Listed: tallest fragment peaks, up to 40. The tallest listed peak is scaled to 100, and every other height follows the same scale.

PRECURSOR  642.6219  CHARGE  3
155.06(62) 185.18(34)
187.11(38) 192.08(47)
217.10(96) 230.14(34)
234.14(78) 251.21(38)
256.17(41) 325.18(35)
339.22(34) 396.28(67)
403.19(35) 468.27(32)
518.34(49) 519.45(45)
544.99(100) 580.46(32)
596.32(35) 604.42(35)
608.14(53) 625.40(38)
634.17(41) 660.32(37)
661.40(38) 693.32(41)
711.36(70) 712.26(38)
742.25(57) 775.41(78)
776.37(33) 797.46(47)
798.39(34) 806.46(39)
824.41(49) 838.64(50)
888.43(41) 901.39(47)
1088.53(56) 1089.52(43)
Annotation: y1 = 155.06 | b2 = 251.21 | y2 = 256.17 | y3 = 403.19 | y4 = 518.34 | b10 2+ = 634.17 | y6 = 660.32 | y7 = 775.41 | y7 13C = 776.37 | y14 2+ = 838.64 | y8 = 888.43 | b7 = 901.39
Shortlist:
1. NK[+8.0142]EDQYDHLDAADM[+15.9949]TK[+8.0142] (firm)
PTMs: a heavy SILAC label on K2, oxidation on M14 and a heavy SILAC label on K16; Formula: C66[13C]12H120N18[15N]4O32S; Calculated mass: 1924.8444 Da; Backbone bonds with an ion: 9 of 15

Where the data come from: The specimen is from Homo sapiens. These spectra were measured on Orbitrap Fusion. Expect fragment mass errors of up to 0.5 m/z.